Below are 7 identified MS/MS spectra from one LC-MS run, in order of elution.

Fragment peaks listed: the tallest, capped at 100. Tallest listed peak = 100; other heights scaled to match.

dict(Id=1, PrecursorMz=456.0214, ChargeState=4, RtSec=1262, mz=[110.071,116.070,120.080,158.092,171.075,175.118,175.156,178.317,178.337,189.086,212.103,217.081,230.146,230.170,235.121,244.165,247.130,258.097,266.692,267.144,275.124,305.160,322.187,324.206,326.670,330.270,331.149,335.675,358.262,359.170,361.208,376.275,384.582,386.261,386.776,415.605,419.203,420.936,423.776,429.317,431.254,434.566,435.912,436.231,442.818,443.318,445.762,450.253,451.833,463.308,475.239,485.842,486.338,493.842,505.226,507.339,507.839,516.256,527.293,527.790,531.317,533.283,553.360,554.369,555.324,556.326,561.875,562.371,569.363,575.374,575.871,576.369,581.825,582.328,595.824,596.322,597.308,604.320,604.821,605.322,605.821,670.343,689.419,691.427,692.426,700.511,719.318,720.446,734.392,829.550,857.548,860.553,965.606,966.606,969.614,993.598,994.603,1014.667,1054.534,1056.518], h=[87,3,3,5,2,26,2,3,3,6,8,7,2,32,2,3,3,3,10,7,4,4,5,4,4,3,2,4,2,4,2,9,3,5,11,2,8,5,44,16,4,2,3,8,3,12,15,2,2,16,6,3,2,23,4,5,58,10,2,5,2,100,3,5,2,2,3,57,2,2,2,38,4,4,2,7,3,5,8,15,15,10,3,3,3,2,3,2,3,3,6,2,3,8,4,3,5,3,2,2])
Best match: [TMT6plex]-KK[TMT6plex]GIEHHPNFR
Assignment confidence: 0.95
Modified residues: a TMT 6/10/11-plex tag on the N-terminus and a TMT 6/10/11-plex tag on K2
Backbone bonds with an ion: 9 of 10
Observed mass: 1820.056 Da
Peak assignments: 533.283 is y4, 110.071 is H immonium, 507.839 is b5²⁺, 576.369 is b6²⁺, 230.170 is whole tag, 175.118 is y1, 443.318 is b4²⁺, 386.776 is b3²⁺, 516.256 is y4-NH3, 670.343 is y5, 212.103 is int PN, 419.203 is y3-NH3, 436.231 is y3, 267.144 is y4²⁺, 322.187 is y2, 158.092 is y1-NH3, 335.675 is y5²⁺, 305.160 is y2-NH3, 359.170 is int PNF, 275.124 is int HH, 1014.667 is b5, 120.080 is F immonium, 247.130 is int HH-CO, 330.270 is a1, 384.582 is b6³⁺, 358.262 is b1, 235.121 is int HP

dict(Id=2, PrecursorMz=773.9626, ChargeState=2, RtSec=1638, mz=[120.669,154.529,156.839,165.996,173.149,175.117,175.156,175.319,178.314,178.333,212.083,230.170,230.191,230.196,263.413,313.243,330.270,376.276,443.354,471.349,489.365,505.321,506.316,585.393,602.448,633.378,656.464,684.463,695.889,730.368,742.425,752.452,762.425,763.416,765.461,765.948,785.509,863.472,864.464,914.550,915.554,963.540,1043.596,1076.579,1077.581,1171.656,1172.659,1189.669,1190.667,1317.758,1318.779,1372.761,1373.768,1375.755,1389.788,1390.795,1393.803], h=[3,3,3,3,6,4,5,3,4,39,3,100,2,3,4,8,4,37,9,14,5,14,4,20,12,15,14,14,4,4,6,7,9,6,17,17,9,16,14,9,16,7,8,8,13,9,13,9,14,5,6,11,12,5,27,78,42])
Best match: K[TMT6plex]LNVTEQEK[TMT6plex]
Assignment confidence: 0.95
Modified residues: a TMT 6/10/11-plex tag on K1 and a TMT 6/10/11-plex tag on K9
Backbone bonds with an ion: 8 of 8
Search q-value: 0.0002
Observed mass: 1545.911 Da
Peak assignments: 230.170 is whole tag, 376.276 is y1, 585.393 is b3, 765.461 is prec-NH3²⁺, 863.472 is y5, 633.378 is y3, 684.463 is b4, 656.464 is a4, 505.321 is y2, 471.349 is b2, 1172.659 is b8 iso1, 1171.656 is b8, 785.509 is b5, 762.425 is y4, 914.550 is b6, 1189.669 is y8, 443.354 is a2, 1076.579 is y7, 330.270 is a1

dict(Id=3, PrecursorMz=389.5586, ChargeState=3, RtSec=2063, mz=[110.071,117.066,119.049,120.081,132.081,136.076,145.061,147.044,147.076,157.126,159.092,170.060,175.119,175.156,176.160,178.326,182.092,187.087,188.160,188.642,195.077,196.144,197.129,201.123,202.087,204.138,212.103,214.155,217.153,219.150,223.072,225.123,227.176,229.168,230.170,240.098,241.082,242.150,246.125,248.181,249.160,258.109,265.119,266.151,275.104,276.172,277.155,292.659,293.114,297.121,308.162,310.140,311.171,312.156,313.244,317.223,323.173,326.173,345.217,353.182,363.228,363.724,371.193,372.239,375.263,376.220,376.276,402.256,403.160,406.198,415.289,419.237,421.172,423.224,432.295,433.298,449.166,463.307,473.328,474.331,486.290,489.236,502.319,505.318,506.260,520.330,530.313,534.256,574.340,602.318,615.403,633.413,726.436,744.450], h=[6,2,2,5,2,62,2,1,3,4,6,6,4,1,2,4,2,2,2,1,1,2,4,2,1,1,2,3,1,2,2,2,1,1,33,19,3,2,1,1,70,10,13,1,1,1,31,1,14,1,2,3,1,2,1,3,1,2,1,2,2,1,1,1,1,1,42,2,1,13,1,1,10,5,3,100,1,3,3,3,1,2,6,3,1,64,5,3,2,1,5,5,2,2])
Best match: LYEQLSGK[TMT6plex]
Assignment confidence: 0.99
Modified residues: a TMT 6/10/11-plex tag on K8
Backbone bonds with an ion: 6 of 7
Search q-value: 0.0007
Observed mass: 1165.654 Da
Peak assignments: 433.298 is y2, 249.160 is a2, 520.330 is y3, 136.076 is Y immonium, 376.276 is y1, 230.170 is whole tag, 277.155 is b2, 240.098 is int EQ-H2O, 293.114 is int YE, 406.198 is b3, 265.119 is int YE-CO, 258.109 is int EQ, 421.172 is int YEQ, 502.319 is y3-H2O, 615.403 is y4-H2O, 633.413 is y4, 534.256 is b4, 214.155 is int QL-CO, 242.150 is int QL, 353.182 is int EQL-H2O, 117.066 is int SG-CO, 145.061 is int SG, 201.123 is int LS, 744.450 is y5-NH3, 188.642 is y1²⁺, 371.193 is int EQL, 217.153 is y2²⁺, 403.160 is int YEQ-H2O, 506.260 is a4, 415.289 is y2-H2O, 372.239 is y5-H2O²⁺, 275.104 is int YE-H2O

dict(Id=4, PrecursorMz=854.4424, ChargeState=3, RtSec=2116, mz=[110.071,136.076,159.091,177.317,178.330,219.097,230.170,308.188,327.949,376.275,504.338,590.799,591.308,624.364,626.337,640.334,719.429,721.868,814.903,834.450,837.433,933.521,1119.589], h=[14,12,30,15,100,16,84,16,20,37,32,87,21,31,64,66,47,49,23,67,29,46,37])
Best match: HK[TMT6plex]EPGSGSGGGVYWVDSQQK[TMT6plex]
Assignment confidence: 0.90
Modified residues: a TMT 6/10/11-plex tag on K2 and a TMT 6/10/11-plex tag on K20
Backbone bonds with an ion: 9 of 19
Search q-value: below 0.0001
Observed mass: 2560.305 Da
Peak assignments: 590.799 is b11²⁺, 230.170 is whole tag, 834.450 is y5, 640.334 is b12²⁺, 721.868 is b13²⁺, 719.429 is y4, 933.521 is y6, 376.275 is y1, 1119.589 is y7, 504.338 is y2, 624.364 is b3, 159.091 is W immonium, 814.903 is b14²⁺, 308.188 is y3-NH3²⁺, 110.071 is H immonium, 136.076 is Y immonium

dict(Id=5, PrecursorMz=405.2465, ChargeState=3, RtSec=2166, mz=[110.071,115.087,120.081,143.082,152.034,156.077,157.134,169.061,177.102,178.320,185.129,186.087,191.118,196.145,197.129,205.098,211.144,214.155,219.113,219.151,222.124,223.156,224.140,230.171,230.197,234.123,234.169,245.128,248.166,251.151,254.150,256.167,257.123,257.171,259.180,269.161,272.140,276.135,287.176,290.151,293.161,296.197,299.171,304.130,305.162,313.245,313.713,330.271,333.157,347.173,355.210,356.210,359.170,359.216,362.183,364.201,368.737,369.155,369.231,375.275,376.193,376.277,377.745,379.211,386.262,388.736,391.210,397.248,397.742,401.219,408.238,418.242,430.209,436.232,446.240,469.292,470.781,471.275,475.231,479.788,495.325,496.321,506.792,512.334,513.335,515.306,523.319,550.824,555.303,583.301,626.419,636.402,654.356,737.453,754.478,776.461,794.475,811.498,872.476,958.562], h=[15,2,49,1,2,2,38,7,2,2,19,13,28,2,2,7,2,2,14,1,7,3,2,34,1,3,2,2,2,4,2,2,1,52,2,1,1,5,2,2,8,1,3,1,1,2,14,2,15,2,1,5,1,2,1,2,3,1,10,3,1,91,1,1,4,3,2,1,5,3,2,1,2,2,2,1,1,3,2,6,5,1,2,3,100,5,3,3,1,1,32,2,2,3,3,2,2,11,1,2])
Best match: LAAFGQLHK[TMT6plex]
Assignment confidence: 0.99
Modified residues: a TMT 6/10/11-plex tag on K9
Backbone bonds with an ion: 8 of 8
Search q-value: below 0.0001
Observed mass: 1212.718 Da
Peak assignments: 513.335 is y2, 376.277 is y1, 257.171 is y2²⁺, 120.081 is F immonium, 157.134 is a2, 230.171 is whole tag, 626.419 is y3, 191.118 is int AF-CO, 185.129 is b2, 333.157 is int FGQ, 110.071 is H immonium, 219.113 is int AF, 313.713 is y3²⁺, 186.087 is int GQ, 811.498 is y5, 369.231 is y4-NH3²⁺, 205.098 is int FG, 479.788 is y6²⁺, 276.135 is int AFG, 397.742 is y5-NH3²⁺, 515.306 is y7²⁺, 495.325 is y2-H2O, 251.151 is int LH, 754.478 is y4, 299.171 is int GQL, 223.156 is int LH-CO, 471.275 is y6-NH3²⁺, 737.453 is y4-NH3, 550.824 is y8²⁺, 290.151 is int AAF, 794.475 is y5-NH3, 347.173 is int AAFG, 115.087 is int AA-CO, 177.102 is int FG-CO, 436.232 is int GQLH, 256.167 is b3, 958.562 is y6, 506.792 is y7-NH3²⁺, 446.240 is int FGQL, 377.745 is y4²⁺, 143.082 is int AA, 379.211 is int QLH

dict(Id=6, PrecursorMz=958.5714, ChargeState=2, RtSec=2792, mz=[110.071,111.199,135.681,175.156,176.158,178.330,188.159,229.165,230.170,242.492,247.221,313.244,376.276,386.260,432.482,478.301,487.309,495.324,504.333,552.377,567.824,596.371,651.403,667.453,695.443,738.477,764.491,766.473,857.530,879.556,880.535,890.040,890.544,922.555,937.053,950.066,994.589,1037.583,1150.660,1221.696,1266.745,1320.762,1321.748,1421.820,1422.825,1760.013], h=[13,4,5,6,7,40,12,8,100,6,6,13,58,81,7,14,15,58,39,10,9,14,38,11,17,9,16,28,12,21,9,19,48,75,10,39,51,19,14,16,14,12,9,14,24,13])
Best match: HK[TMT6plex]TVALDGTLFQK[TMT6plex]
Assignment confidence: 0.99
Modified residues: a TMT 6/10/11-plex tag on K2 and a TMT 6/10/11-plex tag on K13
Backbone bonds with an ion: 11 of 12
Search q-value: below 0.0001
Observed mass: 1915.128 Da
Peak assignments: 230.170 is whole tag, 922.555 is y6, 495.324 is b2, 376.276 is y1, 994.589 is b7, 950.066 is prec-NH3²⁺, 504.333 is y2, 651.403 is y3, 766.473 is b5, 1422.825 is y11 iso1, 879.556 is b6, 1037.583 is y7, 890.040 is y12²⁺, 695.443 is b4, 764.491 is y4, 1221.696 is y9, 487.309 is y2-NH3, 1421.820 is y11, 478.301 is b2-NH3, 1150.660 is y8, 596.371 is b3, 110.071 is H immonium, 1320.762 is y10, 738.477 is a5, 567.824 is b9-H2O²⁺

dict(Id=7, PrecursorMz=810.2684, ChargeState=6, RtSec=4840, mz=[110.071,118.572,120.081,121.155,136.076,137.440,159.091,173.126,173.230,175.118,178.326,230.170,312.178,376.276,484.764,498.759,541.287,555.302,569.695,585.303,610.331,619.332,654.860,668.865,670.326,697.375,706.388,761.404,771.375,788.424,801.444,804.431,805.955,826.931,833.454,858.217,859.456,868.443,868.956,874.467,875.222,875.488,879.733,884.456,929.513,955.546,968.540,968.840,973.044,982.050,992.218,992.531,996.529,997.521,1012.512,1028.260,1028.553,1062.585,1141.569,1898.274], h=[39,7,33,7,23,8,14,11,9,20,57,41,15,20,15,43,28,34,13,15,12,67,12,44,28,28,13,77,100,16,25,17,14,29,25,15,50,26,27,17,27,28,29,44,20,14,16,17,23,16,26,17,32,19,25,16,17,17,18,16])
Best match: [TMT6plex]-LQGEMAHIQVGQMTQAGLLEHLK[TMT6plex]LENVSLSQQLTETQHR at M+2
Assignment confidence: 0.85
Modified residues: a TMT 6/10/11-plex tag on the N-terminus and a TMT 6/10/11-plex tag on K23
Backbone bonds with an ion: 16 of 38
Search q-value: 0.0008
Observed mass: 4855.567 Da (M+2 peak)
Peak assignments: 771.375 is y6, 761.404 is b12²⁺, 619.332 is b9²⁺, 859.456 is b6, 668.865 is b10²⁺, 884.456 is y7, 498.759 is b7²⁺, 230.170 is whole tag, 110.071 is H immonium, 555.302 is b8²⁺, 826.931 is b13²⁺, 670.326 is y5, 541.287 is y4, 697.375 is b11²⁺, 868.443 is b14-H2O²⁺, 1012.512 is y8, 175.118 is y1, 788.424 is b5, 312.178 is y2, 610.331 is b9-H2O²⁺

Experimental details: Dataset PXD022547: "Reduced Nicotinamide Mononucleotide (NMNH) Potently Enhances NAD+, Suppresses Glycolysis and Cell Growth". Sample: Homo sapiens. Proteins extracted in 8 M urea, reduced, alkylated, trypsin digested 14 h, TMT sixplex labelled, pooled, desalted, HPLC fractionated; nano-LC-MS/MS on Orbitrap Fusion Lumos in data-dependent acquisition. Digested with trypsin. MS instrument: Orbitrap Fusion Lumos | fragmentation: HCD.